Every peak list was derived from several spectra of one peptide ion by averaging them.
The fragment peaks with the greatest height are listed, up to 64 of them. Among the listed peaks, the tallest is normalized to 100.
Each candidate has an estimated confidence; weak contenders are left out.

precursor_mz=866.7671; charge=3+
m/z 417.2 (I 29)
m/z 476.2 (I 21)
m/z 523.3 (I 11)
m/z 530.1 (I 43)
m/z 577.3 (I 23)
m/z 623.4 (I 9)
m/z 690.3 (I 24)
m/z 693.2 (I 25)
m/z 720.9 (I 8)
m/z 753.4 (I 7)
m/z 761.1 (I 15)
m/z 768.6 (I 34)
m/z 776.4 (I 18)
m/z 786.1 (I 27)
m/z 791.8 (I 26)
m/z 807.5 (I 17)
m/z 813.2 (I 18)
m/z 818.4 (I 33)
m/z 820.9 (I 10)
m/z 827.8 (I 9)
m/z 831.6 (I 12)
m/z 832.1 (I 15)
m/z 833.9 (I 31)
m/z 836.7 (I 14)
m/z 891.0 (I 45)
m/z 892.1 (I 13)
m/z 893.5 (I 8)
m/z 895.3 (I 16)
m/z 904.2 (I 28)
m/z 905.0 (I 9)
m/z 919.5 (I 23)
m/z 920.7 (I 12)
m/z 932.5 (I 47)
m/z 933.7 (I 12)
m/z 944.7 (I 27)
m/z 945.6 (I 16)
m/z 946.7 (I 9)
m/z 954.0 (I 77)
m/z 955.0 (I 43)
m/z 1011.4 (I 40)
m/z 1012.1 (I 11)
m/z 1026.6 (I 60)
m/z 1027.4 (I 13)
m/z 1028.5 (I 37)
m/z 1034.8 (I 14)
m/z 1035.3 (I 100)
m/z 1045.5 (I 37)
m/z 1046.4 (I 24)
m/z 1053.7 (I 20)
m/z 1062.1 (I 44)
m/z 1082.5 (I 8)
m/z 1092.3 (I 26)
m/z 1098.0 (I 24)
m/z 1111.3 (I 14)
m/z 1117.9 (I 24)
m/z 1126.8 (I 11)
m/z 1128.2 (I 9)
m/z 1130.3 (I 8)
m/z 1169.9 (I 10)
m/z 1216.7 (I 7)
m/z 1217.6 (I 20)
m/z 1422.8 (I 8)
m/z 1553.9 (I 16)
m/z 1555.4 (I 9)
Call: C(pyrocam)SDALYVVHPNNSILNGALTESLK, firm, 99%
Calculated mass: 2597.2796 Da
Bonds covered: 15 of 23
Protein match: Sulfite reductase [NADPH] subunit beta (sir1, Q1K9C2)
Protein's organism: Schizosaccharomyces pombe
Identified fragments:
m/z 417.2 (I 29) (b4)
m/z 476.2 (I 21) (y4)
m/z 523.3 (I 11) (y10++)
m/z 530.1 (I 43) (b5)
m/z 577.3 (I 23) (y5)
m/z 623.4 (I 9) (y12++)
m/z 690.3 (I 24) (y6)
m/z 693.2 (I 25) (b6)
m/z 720.9 (I 8) (b13++)
m/z 753.4 (I 7) (?)
m/z 761.1 (I 15) (?)
m/z 768.6 (I 34) (?)
m/z 776.4 (I 18) (?)
m/z 786.1 (I 27) (y15++)
m/z 791.8 (I 26) (?)
m/z 807.5 (I 17) (?)
m/z 813.2 (I 18) (?)
m/z 818.4 (I 33) (y8)
m/z 820.9 (I 10) (?)
m/z 827.8 (I 9) (?)
m/z 831.6 (I 12) (?)
m/z 832.1 (I 15) (?)
m/z 833.9 (I 31) (b15++)
m/z 836.7 (I 14) (?)
m/z 891.0 (I 45) (b16++)
m/z 892.1 (I 13) (?)
m/z 893.5 (I 8) (?)
m/z 895.3 (I 16) (?)
m/z 904.2 (I 28) (y17++)
m/z 905.0 (I 9) (?)
m/z 919.5 (I 23) (b17++)
m/z 920.7 (I 12) (?)
m/z 932.5 (I 47) (y9)
m/z 933.7 (I 12) (?)
m/z 944.7 (I 27) (?)
m/z 945.6 (I 16) (?)
m/z 946.7 (I 9) (?)
m/z 954.0 (I 77) (y18++)
m/z 955.0 (I 43) (?)
m/z 1011.4 (I 40) (b19++)
m/z 1012.1 (I 11) (?)
m/z 1026.6 (I 60) (?)
m/z 1027.4 (I 13) (?)
m/z 1028.5 (I 37) (b9 or y10-NH3)
m/z 1034.8 (I 14) (?)
m/z 1035.3 (I 100) (y19++)
m/z 1045.5 (I 37) (y10)
m/z 1046.4 (I 24) (y10 isotope)
m/z 1053.7 (I 20) (?)
m/z 1062.1 (I 44) (b20++)
m/z 1082.5 (I 8) (y20-H2O++)
m/z 1092.3 (I 26) (?)
m/z 1098.0 (I 24) (?)
m/z 1111.3 (I 14) (?)
m/z 1117.9 (I 24) (?)
m/z 1126.8 (I 11) (b21++ or y21++)
m/z 1128.2 (I 9) (?)
m/z 1130.3 (I 8) (?)
m/z 1169.9 (I 10) (b22++)
m/z 1216.7 (I 7) (?)
m/z 1217.6 (I 20) (b23-H2O++)
m/z 1422.8 (I 8) (?)
m/z 1553.9 (I 16) (?)
m/z 1555.4 (I 9) (?)

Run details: This sample is of Schizosaccharomyces pombe origin. Peptides were fragmented with CID. Fragments were measured at unit resolution, so match them within 0.5 m/z.